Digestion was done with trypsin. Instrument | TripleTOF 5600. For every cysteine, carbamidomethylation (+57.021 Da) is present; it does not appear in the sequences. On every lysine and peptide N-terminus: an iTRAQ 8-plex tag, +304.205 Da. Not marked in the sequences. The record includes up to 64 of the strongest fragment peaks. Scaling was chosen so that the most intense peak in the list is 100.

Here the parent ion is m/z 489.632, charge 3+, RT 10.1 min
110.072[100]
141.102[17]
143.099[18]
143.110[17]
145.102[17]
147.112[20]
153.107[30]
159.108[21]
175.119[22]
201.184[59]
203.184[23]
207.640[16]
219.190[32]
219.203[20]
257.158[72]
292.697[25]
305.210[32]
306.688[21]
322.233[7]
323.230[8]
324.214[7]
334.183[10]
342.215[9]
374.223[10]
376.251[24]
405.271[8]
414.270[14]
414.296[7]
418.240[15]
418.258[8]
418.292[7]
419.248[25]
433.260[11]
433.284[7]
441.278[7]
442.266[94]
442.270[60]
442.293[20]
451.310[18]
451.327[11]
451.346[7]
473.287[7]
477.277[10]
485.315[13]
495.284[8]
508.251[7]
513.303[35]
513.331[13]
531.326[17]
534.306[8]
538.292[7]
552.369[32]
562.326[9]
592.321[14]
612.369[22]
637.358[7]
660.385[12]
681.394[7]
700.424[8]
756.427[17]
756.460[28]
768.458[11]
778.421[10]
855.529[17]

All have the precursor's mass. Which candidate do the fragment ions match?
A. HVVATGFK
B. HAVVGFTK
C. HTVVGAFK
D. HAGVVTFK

B = HAVVGFTK.

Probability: 0.99
Peak identities: 110.072 = immonium H; 257.158 = b2++; 305.210 = whole tag; 306.688 = b3++; 414.270 = a1+; 442.270 = b1+; 451.310 = y1+; 485.315 = a2+; 513.303 = b2+; 552.369 = y2+; 612.369 = b3+; 756.460 = y4+; 768.458 = b5+; 855.529 = y5+